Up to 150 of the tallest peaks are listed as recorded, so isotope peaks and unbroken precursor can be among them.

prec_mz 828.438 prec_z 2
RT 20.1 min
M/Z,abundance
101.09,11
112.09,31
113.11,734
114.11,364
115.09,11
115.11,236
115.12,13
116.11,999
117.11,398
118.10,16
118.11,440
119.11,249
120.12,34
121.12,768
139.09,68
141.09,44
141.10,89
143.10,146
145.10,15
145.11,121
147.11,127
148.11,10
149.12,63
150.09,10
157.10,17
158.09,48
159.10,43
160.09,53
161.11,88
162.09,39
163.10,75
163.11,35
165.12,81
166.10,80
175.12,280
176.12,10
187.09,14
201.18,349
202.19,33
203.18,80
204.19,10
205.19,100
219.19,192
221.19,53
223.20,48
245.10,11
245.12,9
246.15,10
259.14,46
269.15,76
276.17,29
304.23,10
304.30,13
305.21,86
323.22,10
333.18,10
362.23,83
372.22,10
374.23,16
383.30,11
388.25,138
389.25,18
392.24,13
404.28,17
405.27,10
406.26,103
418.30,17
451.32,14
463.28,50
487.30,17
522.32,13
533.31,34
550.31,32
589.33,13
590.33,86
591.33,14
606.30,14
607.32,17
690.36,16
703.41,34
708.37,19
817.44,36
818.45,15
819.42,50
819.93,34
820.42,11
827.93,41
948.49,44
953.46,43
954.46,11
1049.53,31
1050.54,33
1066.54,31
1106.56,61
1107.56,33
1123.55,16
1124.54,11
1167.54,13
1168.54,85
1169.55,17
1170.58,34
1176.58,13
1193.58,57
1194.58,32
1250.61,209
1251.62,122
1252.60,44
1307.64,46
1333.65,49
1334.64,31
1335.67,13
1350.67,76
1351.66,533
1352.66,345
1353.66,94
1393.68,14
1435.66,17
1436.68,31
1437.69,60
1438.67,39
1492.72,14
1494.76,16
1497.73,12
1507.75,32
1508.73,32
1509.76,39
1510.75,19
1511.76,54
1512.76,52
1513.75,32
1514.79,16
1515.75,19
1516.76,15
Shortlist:
1. (itraq8)-TGSGTMNLGGSLTR 99%
Molecular formula: C60[13C]7H118N21[15N]O24S | Share of listed intensity explained: 57% | Bond coverage: 11 of 13 | Measured neutral mass: 1654.861 Da
Ions assigned: 112.09 is Imm-R-17, 113.11 is tag reporter, 114.11 is tag reporter, 115.11 is tag reporter, 115.12 is tag reporter, 116.11 is tag reporter, 117.11 is tag reporter, 118.10 is tag reporter, 118.11 is tag reporter, 119.11 is tag reporter, 120.12 is tag reporter, 121.12 is tag reporter, 158.09 is y1-17, 175.12 is y1, 176.12 is y1 M+1, 259.14 is y2-17, 276.17 is y2, 305.21 is whole tag, 372.22 is y3-17, 406.26 is b1, 463.28 is b2, 522.32 is a3, 533.31 is y5, 550.31 is b3, 589.33 is b4-18, 590.33 is y6, 591.33 is y6 M+1, 607.32 is b4, 690.36 is b5-18, 703.41 is y7, 708.37 is b5, 817.44 is y8, 818.45 is y8 M+1, 819.42 is precursor-18^2+, 819.93 is precursor-18^2+ M+1, 948.49 is y9, 953.46 is b7, 954.46 is b7 M+1, 1049.53 is y10, 1050.54 is y10 M+1, 1066.54 is b8, 1106.56 is y11, 1107.56 is y11 M+1, 1123.55 is b9, 1124.54 is b9 M+1, 1176.58 is y12-17, 1193.58 is y12, 1194.58 is y12 M+1, 1250.61 is y13, 1251.62 is y13 M+1

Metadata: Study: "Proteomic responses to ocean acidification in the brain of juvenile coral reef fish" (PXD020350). The sample analysed here came from Acanthochromis polyacanthus. Experimental condition: material: whole brain; time: juvenile, 5 weeks old; extract: protein, tryptic peptides, SCX fractionated; mixed channels: control and elevated CO2 (short-term, long-term, inter-generational) for sensitive and tolerant parental phenotypes. Proteolysis: trypsin. The experiment used Q Exactive HF as its mass spectrometer.